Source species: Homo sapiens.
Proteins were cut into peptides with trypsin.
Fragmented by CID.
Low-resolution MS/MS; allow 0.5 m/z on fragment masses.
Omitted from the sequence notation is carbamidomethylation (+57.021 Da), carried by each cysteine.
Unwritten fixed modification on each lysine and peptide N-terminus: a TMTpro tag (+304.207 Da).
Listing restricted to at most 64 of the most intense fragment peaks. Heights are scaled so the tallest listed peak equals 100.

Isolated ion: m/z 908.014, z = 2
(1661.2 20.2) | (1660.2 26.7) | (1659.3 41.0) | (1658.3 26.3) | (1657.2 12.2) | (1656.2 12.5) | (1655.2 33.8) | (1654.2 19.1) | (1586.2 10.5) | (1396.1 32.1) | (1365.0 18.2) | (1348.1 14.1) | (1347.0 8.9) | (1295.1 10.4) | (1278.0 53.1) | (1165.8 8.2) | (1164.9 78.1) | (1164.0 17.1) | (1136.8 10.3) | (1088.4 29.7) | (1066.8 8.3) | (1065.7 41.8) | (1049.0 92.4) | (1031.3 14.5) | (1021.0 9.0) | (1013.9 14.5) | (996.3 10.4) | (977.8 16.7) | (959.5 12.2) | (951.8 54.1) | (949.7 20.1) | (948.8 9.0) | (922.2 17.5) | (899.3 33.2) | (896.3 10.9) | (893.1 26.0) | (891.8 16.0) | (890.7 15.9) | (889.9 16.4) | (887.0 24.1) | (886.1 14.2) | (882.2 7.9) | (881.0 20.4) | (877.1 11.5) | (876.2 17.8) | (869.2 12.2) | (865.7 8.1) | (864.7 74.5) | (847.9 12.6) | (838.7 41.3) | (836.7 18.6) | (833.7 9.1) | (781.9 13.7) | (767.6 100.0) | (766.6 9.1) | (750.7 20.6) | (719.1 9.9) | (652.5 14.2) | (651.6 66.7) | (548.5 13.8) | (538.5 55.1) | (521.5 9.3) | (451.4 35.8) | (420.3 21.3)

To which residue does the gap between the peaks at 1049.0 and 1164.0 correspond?
Gap of 115.0 observed, consistent with residue mass 115.0 for aspartate (D).

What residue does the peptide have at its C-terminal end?
K, that is, lysine.

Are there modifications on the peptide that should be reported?
No, there is none to report.

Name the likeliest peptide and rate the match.
DTMDAINVLSK
Assignment confidence: 0.99

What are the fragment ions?
- b4, 767.6
- y7, 1049.0
- b8, 1164.9
- y5, 864.7
- y3, 651.6
- y2, 538.5
- b6, 951.8
- b9, 1278.0
- b7, 1065.7
- b5, 838.7
- y1, 451.4
- precursor-H2O²⁺, 899.3
- y10, 1396.1
- b1, 420.3
- y4, 750.7
- b10, 1365.0
- y8, 1164.0
- y6, 977.8
- y9, 1295.1
- b2, 521.5
- b10-H2O, 1347.0
- b7 iso1, 1066.8
- b8 iso1, 1165.8
- y5 iso1, 865.7

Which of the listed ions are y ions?
y1, y2, y3, y4, y5, y6, y7, y8, y9 and y10.

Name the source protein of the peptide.
Pseudouridylate synthase 7 homolog (PUS7, Q96PZ0), residues 268 to 278.